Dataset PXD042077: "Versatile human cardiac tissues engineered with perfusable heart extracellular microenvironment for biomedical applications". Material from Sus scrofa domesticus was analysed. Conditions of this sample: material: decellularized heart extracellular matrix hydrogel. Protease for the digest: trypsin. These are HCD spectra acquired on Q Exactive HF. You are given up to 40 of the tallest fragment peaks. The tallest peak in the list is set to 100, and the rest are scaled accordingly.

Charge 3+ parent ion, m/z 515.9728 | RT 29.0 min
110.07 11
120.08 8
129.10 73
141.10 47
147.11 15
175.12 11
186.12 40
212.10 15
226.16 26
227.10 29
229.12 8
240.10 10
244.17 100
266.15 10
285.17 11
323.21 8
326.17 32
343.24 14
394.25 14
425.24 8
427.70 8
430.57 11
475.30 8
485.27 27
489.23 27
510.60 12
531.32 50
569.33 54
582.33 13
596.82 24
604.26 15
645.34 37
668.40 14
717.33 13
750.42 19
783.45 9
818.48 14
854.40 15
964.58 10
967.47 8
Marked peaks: 147.11: y1, 244.17: y2, 343.24: y3, 569.33: y5, 285.17: y5²⁺, 668.40: y6, 964.58: y9, 531.32: y10²⁺, 186.12: b1, 485.27: b4, 582.33: b5, 750.42: b7, 129.10: y1-H2O, 226.16: y2-H2O, 227.10: int PE, 229.12: int VE, 266.15: int APP, 326.17: int VPE, 394.25: int PPAK, 425.24: int VPEV
Ranking: {"(cam)-KVEAPPAKVPEVPK": "70%", "K(cam)VEAPPAKVPEVPK": "20%"}
Protein: Titin (A0A480SN35)
Organism: Sus scrofa
Measured neutral mass: 1544.897 Da